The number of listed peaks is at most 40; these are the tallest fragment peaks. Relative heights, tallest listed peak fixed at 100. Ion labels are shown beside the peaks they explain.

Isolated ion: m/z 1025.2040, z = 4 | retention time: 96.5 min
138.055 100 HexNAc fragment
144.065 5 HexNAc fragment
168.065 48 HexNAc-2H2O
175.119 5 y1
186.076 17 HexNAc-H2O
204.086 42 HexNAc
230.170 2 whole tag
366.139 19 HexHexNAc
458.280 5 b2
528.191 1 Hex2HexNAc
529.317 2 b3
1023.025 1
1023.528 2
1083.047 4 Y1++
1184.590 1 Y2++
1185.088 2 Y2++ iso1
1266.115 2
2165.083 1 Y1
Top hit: (tmt)-LDAPTNLQFVNETDR, glycosylated (about 2134 Da of glycan, composition uncertain), taking the precursor as the M+2 isotope peak
Chance of being right: 90%

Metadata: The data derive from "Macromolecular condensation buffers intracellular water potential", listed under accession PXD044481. The sample comes from Mus musculus. Recorded for this sample: material: primary lung fibroblasts; tmt channels: control, hypoosmotic, hyperosmotic, low temperature, high temperature (duplicates) mixed in one run. The digestion used trypsin. MS2 spectra: HCD, acquired on Q Exactive.